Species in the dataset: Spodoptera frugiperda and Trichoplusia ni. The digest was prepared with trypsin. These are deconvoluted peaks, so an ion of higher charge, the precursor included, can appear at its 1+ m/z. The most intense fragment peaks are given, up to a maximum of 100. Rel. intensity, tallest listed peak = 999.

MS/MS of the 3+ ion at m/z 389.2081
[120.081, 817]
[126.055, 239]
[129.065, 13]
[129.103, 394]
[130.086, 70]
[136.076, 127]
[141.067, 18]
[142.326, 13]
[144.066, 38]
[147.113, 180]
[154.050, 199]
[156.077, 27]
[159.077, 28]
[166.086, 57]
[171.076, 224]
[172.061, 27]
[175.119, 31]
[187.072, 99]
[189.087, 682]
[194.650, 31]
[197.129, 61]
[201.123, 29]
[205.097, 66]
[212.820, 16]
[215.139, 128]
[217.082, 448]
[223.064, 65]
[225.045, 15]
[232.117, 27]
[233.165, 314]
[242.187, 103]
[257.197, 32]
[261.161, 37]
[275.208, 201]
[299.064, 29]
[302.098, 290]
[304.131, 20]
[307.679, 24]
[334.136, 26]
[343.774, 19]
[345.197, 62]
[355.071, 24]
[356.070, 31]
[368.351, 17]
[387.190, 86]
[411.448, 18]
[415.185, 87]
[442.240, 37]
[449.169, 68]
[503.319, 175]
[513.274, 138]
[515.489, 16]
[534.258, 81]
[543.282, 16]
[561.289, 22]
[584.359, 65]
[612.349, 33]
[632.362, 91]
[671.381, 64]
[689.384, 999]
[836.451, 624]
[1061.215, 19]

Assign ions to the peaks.
y1 = 147.113, y2 = 275.208, y3++ = 194.650, y4 = 503.319, y5 = 632.362, y6 = 689.384, y6++ = 345.197, y7 = 836.451, b2 = 217.082, b5 = 534.258, y1-H2O = 129.103, y1-NH3 = 130.086, y2-H2O = 257.197, y5-H2O++ = 307.679, a2 = 189.087, int. GE-CO = 159.077, int. GE = 187.072, int. FG = 205.097, int. LF-CO = 233.165, int. LK = 242.187, int. LF = 261.161, int. GED = 302.098, int. GEDL = 415.185, int. FGED = 449.169, imm. F = 120.081

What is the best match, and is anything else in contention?
SELFGEDLKK
Reliability: secure
Runners-up: none in contention

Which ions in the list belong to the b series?
b2 and b5.

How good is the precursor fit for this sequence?
The calculated m/z equals 389.2082; accordingly, the error equals -0.2 ppm.